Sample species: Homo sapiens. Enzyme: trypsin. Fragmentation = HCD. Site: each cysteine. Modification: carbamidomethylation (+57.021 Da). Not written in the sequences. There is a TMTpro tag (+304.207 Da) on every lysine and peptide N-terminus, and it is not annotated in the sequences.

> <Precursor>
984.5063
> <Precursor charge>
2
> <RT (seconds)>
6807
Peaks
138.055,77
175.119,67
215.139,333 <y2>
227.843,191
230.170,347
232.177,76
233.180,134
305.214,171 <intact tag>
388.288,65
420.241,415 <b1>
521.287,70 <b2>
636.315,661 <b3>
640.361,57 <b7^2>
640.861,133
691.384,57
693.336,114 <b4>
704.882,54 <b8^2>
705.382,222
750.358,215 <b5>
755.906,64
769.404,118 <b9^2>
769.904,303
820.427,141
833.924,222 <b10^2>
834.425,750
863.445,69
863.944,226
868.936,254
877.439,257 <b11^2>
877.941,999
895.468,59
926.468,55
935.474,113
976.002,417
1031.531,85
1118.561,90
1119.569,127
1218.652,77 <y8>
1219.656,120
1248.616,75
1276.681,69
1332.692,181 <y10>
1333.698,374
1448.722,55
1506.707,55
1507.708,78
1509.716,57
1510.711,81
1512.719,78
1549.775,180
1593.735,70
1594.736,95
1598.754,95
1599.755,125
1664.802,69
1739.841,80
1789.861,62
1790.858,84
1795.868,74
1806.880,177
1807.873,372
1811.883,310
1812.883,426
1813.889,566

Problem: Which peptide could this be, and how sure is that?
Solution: DTDGGPKEEESPV
Confidence in the match: firm